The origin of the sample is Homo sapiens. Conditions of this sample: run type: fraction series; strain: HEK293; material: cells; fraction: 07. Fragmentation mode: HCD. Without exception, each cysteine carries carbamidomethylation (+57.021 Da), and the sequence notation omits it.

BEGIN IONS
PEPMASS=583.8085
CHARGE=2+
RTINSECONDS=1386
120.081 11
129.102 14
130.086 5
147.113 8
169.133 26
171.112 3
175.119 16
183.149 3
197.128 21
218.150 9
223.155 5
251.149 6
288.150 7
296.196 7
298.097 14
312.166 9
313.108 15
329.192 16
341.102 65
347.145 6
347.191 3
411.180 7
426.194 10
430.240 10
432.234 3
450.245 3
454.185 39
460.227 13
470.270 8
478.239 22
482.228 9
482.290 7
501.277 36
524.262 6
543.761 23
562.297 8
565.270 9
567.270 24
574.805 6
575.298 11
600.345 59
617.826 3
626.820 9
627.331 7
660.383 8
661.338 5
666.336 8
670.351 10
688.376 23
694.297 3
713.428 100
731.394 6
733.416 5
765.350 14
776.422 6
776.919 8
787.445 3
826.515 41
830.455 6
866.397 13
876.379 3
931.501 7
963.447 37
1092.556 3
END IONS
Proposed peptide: [Carbamyl]-CHLLVATPGR
Assignment confidence: almost certain, 99%
Mods: carbamylation on the N-terminus
Formula: C49H83N17O14S
Theoretical neutral mass: 1165.6026 Da
Matched intensity: 54%
Bonds covered: 8 of 9
Matched peaks: 171.112: int VA, 175.119: y1, 223.155: int HL-CO, 251.149: int HL, 312.166: y3-NH3, 313.108: a2, 329.192: y3, 341.102: b2, 426.194: a3, 430.240: y4, 454.185: b3, 482.290: y9^2, 501.277: y5, 567.270: b4, 574.805: precursor-H2O^2, 575.298: precursor-NH3^2, 600.345: y6, 666.336: b5, 713.428: y7, 826.515: y8